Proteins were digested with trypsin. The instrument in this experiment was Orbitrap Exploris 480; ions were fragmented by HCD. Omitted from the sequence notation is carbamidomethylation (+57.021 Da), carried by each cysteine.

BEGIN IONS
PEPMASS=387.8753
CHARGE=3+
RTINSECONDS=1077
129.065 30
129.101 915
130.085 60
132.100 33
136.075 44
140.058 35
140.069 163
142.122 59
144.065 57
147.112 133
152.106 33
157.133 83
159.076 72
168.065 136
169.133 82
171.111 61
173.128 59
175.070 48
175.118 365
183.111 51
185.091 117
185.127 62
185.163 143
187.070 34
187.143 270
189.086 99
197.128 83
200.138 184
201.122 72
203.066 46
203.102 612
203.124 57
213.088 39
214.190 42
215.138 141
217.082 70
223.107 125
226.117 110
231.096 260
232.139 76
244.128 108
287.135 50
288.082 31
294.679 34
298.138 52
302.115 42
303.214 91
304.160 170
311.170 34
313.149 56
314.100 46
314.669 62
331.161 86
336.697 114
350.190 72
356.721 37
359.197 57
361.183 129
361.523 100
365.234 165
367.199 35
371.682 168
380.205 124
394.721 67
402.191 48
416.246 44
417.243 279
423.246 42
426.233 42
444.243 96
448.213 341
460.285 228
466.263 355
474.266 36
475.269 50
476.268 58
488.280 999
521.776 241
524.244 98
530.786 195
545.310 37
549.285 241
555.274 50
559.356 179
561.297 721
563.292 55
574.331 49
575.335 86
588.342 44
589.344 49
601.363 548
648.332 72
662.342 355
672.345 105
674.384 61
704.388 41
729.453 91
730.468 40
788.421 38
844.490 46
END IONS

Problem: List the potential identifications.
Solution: TESDKIALER (99%)

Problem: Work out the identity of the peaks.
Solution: 175.118: y1, 203.102: a2, 213.088: b2-H2O, 231.096: b2, 287.135: y2-NH3, 304.160: y2, 313.149: SDK-H2O internal, 331.161: SDK internal, 356.721: y6-NH3^2, 365.234: y6^2, 417.243: y3, 444.243: SDKI internal, 466.263: y8^2, 488.280: y4, 521.776: y9-H2O^2, 530.786: y9^2, 601.363: y5, 729.453: y6, 844.490: y7

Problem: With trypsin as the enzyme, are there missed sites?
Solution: 1 altogether: after K5.